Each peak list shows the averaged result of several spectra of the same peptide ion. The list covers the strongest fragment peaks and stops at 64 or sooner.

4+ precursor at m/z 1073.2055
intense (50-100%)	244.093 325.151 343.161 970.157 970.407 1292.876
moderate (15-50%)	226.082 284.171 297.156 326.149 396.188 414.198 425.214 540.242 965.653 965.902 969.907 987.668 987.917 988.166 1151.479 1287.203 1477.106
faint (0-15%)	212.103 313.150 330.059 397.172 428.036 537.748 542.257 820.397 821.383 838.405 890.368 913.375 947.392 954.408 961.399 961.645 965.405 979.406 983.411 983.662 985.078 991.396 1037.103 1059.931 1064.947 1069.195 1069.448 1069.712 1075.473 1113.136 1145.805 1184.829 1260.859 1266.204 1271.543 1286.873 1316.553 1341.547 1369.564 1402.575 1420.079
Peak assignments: 284.171 y2 +HK, 542.257 y4 +EE, 537.748 y9++, 397.172 y10+++ +D, 890.368 y16++, 991.396 y18++ +SD, 1059.931 y19++ +H, 1369.564 y26++, 913.375 y26+++, 1420.079 y27++ +T, 1477.106 y28++ +N, 985.078 y28+++, 1037.103 y30+++ +GV, 1113.136 y32+++ +NN, 1151.479 y33+++ +D, 1292.876 y37+++, 1316.553 y38+++ +A, 987.668 y38++++, 244.093 b2 +EN, 343.161 b3 +V, 414.198 b4 +A, 838.405 b8, 226.082 b2-H2O, 325.151 b3-H2O, 396.188 b4-H2O, 820.397 b8-H2O, 821.383 b8-NH3, 212.103 internal-PN, 326.149 internal-PNN, 425.214 internal-PNNV, 540.242 internal-PNNVD, 987.917 y38++++ isotope, 988.166 y38++++ 2nd isotope
Rank 1: ENVAPNNVDNNGVNTGSGGTM[+15.9949]LHSDGSSMNNDGMTKDEEHK (prob. 0.90)
PTMs: oxidation on M21
Molecular formula: C167H265N55O72S3
Monoisotopic mass: 4288.7928 Da
Cleavages seen: 16 of 40
From protein: Uncharacterized protein YbgS (ybgS, P0AAV6)
Organism: Escherichia coli
Residues the ladder does not order: E1-N2, P5-V8, G12-V13, G16-L22, S24-D25, G26-N31, G33-D37, H40-K41

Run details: The sample material stems from Escherichia coli. Fragmentation = HCD.